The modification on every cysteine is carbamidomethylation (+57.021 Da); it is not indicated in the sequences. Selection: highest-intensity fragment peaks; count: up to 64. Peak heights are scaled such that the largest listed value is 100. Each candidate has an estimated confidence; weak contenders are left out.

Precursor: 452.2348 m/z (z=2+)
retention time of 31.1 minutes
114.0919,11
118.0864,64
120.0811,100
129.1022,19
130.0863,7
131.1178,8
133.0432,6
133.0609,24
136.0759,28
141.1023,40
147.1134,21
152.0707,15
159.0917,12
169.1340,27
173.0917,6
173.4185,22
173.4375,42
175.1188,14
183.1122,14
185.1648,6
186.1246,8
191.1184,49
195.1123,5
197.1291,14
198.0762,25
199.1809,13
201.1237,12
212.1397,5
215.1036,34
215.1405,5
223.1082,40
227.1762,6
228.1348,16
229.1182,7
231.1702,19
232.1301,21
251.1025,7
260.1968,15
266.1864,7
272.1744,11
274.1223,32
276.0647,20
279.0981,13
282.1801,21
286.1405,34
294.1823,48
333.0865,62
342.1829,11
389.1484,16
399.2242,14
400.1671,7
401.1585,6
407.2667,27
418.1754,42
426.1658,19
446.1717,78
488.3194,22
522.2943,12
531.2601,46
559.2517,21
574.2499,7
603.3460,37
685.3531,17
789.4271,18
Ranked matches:
* ICDGILNV (confidence 99%)
Modifications: only the fixed ones | Chemical formula: C38H66N10O13S | Theoretical neutral mass: 902.4532 Da | Error: +2.1 ppm | Explained intensity: 25% | Backbone bonds with an ion: 6 of 7 | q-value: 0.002 | Observed mass: 902.455 Da | Specificity: one end was not made by the enzyme
Identified fragments: 118.0864 is y1, 133.0432 is imm. C(cam), 215.1036 is y2-NH3, 232.1301 is y2, 274.1223 is b2, 389.1484 is b3, 418.1754 is a4, 446.1717 is b4, 531.2601 is a5, 559.2517 is b5

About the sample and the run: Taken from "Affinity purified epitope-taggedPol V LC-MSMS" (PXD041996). Species: Arabidopsis thaliana. RNA polymerase V was affinity purified from an Arabidopsis thaliana T87 cell line stably expressing FLAG-tagged NRPE1 and analysed by LC-MS/MS to confirm its subunit composition, supporting a cryo-EM structure of the Pol V elongation complex bound to KTF1. A single run was acquired. Sample conditions: strain: T87 cell line; material: cultured cells; genotype: stably expressing 3xFLAG-10xHis-NRPE1 and GFP; extract: anti-FLAG affinity purified Pol V complex; medium: JPL3 medium. The peptides come from proteins digested with trypsin. For these measurements the instrument was Q Exactive and fragmentation was done by HCD.